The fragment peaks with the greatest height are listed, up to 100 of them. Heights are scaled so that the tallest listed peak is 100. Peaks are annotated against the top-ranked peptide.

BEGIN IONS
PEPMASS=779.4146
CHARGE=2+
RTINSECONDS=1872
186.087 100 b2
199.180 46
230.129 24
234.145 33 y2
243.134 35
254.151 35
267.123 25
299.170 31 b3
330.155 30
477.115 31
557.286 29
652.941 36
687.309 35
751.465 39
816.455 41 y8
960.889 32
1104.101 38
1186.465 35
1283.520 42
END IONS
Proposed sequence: ANLEDAKLNGANLSK
Confidence in the match: 0.90
Alternatives: n/a
Elemental formula: C65H112N20O24
Calculated mass: 1556.8158 Da
Share of listed intensity explained: 29%
Taxon: Chlorobaculum tepidum
Neutral mass: 1556.815 Da
Residues the ladder does not order: A1-N2, E4-K7, L8-L13, S14-K15

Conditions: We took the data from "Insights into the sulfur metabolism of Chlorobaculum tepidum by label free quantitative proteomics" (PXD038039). The sample derives from Chlorobaculum tepidum TLS. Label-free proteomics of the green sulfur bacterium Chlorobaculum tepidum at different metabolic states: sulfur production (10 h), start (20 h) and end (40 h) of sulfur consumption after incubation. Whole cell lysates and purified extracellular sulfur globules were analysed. Recorded for this sample: material: extracellular sulfur globules; time: 40 hours post incubation. Peptides were generated by digestion with trypsin. Fragmented using HCD.